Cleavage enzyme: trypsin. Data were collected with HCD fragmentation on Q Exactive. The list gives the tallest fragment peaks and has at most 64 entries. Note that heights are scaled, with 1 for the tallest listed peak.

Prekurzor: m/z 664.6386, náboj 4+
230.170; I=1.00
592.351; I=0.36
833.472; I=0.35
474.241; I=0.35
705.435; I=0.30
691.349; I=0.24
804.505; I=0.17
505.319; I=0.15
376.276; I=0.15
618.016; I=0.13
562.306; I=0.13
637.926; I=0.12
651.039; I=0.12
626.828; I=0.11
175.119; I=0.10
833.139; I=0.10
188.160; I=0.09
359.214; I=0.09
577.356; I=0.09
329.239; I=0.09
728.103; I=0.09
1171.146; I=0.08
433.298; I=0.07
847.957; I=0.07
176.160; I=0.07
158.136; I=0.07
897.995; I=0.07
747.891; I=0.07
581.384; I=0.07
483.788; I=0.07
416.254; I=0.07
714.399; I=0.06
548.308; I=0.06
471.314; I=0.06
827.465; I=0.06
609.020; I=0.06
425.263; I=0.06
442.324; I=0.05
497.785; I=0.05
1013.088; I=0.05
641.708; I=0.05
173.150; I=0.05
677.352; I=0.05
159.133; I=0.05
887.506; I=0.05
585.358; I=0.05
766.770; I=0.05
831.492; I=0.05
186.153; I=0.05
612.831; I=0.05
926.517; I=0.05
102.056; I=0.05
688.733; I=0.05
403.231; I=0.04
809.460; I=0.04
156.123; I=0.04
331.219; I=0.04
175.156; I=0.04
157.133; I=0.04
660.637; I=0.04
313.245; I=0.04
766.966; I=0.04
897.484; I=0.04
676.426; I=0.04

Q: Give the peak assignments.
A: 102.056: imm(E), 230.170: tag ion, 331.219: a1, 359.214: b1, 376.276: y1, 416.254: b3 2+, 474.241: b2, 497.785: b4 2+, 562.306: b5 2+, 581.384: y6 2+, 609.020: y11 3+, 618.016: b9 3+, 626.828: b6 2+, 637.926: y7 2+, 691.349: b7 2+, 728.103: y12 3+, 747.891: b8 2+, 766.966: y9 2+, 804.505: y5, 831.492: b3, 926.517: b9 2+

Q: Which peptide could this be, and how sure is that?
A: [TMT6plex]-EDK[TMT6plex]YEEEIK[TMT6plex]LLSDK[TMT6plex] [near certain, 99%]